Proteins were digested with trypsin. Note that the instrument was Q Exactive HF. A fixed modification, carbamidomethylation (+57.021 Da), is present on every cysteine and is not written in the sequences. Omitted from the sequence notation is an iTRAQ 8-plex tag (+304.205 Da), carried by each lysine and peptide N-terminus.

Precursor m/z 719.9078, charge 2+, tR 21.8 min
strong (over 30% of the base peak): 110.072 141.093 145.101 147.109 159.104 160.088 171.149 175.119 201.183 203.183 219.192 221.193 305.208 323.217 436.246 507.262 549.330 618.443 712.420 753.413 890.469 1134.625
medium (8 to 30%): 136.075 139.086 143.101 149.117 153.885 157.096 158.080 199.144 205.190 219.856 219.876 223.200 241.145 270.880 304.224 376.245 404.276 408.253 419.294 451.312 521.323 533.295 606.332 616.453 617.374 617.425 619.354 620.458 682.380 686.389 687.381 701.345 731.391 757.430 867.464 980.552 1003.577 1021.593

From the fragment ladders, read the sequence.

At charge 2+, a precursor m/z of 719.9078 gives a neutral mass of 1437.801 Da.

Series: y; read from: C-terminus; start: water plus a proton (19.018):
y1 451.312: +432.294 = K(+304.21)
y3 682.380: +231.068 = possibly A + C(+57.02)
y4 753.413: +71.033 = A
y5 890.469: +137.056 = H
Step from the last y ion to MH+: 548.34 = possibly F + P, or L/I + M, after taking off the terminal +304.21

The b series is read from the N-terminus and starts from a proton (1.007):
b1 436.246: +435.239 = M with the terminal +304.21
b2 549.330: +113.084 = L/I
b3 686.389: +137.059 = H
b4 757.430: +71.041 = A
From: last b ion; to: whole peptide (MH+ - H2O); difference: 663.37 = a gap, left open

Sequence with mass gaps: MLHA<gap 231.068>K. Leu and Ile weigh the same, so both are written L.

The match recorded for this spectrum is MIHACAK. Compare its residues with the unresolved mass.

231.068 Da is C(cam)A, whose residues add up to 231.068.
Whole peptide: calculated 1437.805 Da, measured 1437.801.

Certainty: 0.95
Ion assignments: 110.072: imm. H, 305.208: whole tag, 408.253: a1, 436.246: b1, 451.312: y1, 549.330: b2, 682.380: y3, 686.389: b3, 753.413: y4, 757.430: b4, 890.469: y5